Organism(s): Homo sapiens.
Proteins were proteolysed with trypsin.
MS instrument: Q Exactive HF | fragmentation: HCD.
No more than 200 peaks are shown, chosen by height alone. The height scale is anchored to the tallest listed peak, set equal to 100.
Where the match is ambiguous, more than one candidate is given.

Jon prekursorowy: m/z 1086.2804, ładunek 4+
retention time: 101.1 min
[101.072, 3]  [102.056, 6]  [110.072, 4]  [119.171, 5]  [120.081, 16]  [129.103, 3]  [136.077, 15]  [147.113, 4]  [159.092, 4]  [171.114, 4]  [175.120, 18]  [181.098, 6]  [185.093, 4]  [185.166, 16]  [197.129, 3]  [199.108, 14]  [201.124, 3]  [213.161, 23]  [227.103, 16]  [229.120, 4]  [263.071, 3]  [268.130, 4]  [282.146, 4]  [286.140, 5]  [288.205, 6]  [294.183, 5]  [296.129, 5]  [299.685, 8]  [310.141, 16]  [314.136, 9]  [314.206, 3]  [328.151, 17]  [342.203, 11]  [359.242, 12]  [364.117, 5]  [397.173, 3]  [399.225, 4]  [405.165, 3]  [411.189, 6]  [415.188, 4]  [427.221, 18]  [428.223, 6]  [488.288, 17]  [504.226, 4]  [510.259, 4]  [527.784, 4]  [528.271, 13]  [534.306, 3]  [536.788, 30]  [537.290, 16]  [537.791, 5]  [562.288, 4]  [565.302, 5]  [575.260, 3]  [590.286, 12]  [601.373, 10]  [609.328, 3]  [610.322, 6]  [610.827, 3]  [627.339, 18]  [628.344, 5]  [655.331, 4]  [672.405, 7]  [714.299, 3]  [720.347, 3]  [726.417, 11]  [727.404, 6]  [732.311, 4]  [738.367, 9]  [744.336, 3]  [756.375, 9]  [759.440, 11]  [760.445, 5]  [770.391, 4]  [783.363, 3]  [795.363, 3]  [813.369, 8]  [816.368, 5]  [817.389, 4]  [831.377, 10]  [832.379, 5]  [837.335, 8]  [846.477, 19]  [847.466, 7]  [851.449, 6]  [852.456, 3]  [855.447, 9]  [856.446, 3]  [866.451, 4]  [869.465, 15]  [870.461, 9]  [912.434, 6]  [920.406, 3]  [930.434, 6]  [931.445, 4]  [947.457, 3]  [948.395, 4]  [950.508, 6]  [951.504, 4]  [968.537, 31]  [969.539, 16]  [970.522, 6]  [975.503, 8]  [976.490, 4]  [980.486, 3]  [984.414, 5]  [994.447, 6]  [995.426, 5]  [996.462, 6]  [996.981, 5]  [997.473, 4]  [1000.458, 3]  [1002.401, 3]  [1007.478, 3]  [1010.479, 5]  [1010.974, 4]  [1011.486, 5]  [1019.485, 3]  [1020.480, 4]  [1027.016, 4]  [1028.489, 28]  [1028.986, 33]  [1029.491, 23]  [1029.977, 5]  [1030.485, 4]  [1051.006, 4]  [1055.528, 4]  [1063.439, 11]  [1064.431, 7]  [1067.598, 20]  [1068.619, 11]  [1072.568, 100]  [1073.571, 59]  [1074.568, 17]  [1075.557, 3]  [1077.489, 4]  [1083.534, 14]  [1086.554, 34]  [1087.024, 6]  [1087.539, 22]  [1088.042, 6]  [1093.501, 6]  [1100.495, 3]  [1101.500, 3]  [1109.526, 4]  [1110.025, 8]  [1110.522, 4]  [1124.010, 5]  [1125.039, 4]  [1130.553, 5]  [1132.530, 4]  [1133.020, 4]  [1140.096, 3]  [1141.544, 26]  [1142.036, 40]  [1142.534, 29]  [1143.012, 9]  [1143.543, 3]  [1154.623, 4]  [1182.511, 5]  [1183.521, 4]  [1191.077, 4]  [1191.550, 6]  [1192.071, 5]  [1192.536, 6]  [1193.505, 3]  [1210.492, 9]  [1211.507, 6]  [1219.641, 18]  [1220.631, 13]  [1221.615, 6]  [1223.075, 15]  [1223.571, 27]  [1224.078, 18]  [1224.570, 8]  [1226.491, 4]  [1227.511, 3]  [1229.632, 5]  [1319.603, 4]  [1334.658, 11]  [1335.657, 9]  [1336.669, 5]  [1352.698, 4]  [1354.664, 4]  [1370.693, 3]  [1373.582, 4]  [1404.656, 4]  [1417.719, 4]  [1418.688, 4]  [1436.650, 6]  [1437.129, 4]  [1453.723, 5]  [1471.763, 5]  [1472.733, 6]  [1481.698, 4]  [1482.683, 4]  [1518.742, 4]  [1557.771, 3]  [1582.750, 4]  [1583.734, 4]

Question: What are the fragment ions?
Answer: y1+ at 175.120 | y2+ at 288.205 | y3+ at 359.242 | y4+ at 488.288 | y5+ at 601.373 | y6+ at 672.405 | y7+ at 759.440 | y8+ at 846.477 | y9+ at 975.503 | y10+ at 1072.568 | y10++ at 536.788 | y11+ at 1219.641 | y11++ at 610.322 | y12+ at 1334.658 | y13+ at 1481.698 | y14+ at 1582.750 | y19++ at 1028.489 | y21++ at 1141.544 | y22++ at 1223.075 | b2+ at 213.161 | b3+ at 342.203 | b6+ at 655.331 | b7+ at 756.375 | b8+ at 869.465 | b9+ at 968.537 | b10+ at 1067.598 | b11+ at 1154.623 | b13+ at 1370.693 | b14+ at 1471.763 | y10-NH3+ at 1055.528 | y10-H2O++ at 527.784 | y10-NH3++ at 528.271 | y14-CH4SO+ at 1518.742 | y14-NH3++ at 783.363 | y19-H2O++ at 1019.485 | y21-H2O++ at 1132.530 | b7-H2O+ at 738.367 | b8-H2O+ at 851.449 | b9-H2O+ at 950.508 | b13-H2O+ at 1352.698 | a2+ at 185.166 | a3+ at 314.206 | a6+ at 627.339 | int(TP-CO) at 171.114 | int(TP-H2O) at 181.098 | int(PS) at 185.093 | int(TP) at 199.108 | int(EV-CO) at 201.124 | int(EP) at 227.103 | int(EV) at 229.120 | int(M[Oxidation]D) at 263.071 | int(PST-H2O) at 268.130 | int(PST) at 286.140 | int(ETP-H2O) at 310.141 | int(EPS) at 314.136 | int(ETP) at 328.151 | int(TM[Oxidation]D) at 364.117 | int(SSET) at 405.165 | int(PEPS) at 411.189 | int(LEPS) at 427.221 | int(PTEVY) at 590.286 | imm E at 102.056 | imm F at 120.081 | imm Y at 136.077 | int(LEPS) M+1 at 428.223 | y10++ M+1 at 537.290 | y10++ M+2 at 537.791 | y11++ M+1 at 610.827 | a6+ M+1 at 628.344 | y7+ M+1 at 760.445 | b8-H2O+ M+1 at 852.456 | b8+ M+1 at 870.461 | b9-H2O+ M+1 at 951.504 | b9+ M+1 at 969.539 | y19++ M+1 at 1028.986 | y19++ M+2 at 1029.491 | y10+ M+1 at 1073.571 | y10+ M+2 at 1074.568 | y21++ M+1 at 1142.036 | y21++ M+2 at 1142.534 | y22++ M+1 at 1223.571 | y22++ M+2 at 1224.078 | y22++ M+3 at 1224.570 | y12+ M+1 at 1335.657 | y12+ M+2 at 1336.669

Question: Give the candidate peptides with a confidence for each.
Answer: VLEPSETLVVSSETPTEVYPEPSTSTTM[Oxidation]DFPESSAIEALR
Conf.: firm

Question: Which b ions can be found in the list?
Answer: b2, b3, b6, b7, b8, b9, b10, b11, b13 and b14.

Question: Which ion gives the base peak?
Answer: The m/z 1072.568 peak is y10+, meaning the last 10 residues (PESSAIEALR), charge 1+.

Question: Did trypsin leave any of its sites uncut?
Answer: Missed sites: 0.

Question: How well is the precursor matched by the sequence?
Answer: Referenced to the computed m/z of 1086.2728, the error is +7.0 ppm.